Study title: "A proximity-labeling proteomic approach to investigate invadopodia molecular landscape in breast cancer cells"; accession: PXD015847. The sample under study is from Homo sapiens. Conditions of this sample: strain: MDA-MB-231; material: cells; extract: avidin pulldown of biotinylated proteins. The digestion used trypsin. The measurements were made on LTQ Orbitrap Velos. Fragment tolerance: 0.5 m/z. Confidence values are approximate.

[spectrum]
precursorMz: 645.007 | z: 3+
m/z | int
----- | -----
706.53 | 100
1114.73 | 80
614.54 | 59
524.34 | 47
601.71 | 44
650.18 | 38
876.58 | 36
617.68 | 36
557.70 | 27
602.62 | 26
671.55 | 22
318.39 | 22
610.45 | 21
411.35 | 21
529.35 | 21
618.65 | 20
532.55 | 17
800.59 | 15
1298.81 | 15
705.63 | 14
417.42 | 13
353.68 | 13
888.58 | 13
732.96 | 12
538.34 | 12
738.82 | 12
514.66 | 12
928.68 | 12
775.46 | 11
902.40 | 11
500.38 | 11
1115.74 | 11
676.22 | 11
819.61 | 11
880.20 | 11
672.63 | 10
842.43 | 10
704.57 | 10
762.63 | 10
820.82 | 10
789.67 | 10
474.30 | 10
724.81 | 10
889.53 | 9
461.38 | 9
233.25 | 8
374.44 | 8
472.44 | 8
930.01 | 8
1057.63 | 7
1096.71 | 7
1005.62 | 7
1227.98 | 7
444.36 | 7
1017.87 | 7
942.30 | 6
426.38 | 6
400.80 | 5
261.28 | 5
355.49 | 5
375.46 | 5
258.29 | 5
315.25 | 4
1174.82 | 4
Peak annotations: 538.34 (y4); 318.39 (y5^2+); 706.53 (y6); 819.61 (y7); 876.58 (y8); 1005.62 (y9); 705.63 (y12^2+); 411.35 (b4); 524.34 (b5); 671.55 (b6); 800.59 (b7); 400.80 (b7^2+); 928.68 (b8); 1057.63 (b9); 529.35 (b9^2+); 1114.73 (b10); 614.54 (b11^2+); 1298.81 (b12); 650.18 (b12^2+); 880.20 (b16^2+); 1096.71 (b10-H2O); 672.63 (b6 iso1); 1115.74 (b10 iso1)
Interpretation: [Delta:H(2)C(2)]-AALELFEQEGLAPYLSR
Probability: 85%
PTMs: an acetaldehyde adduct on the N-terminus
Monoisotopic mass: 1931.9993 Da
Share of listed intensity explained: 54%
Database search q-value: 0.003
Protein match: Bifunctional ligase/repressor BirA (birA, P06709)
Residues: 248-264
Residues whose order the peaks leave open: A1-E4, Y14-S16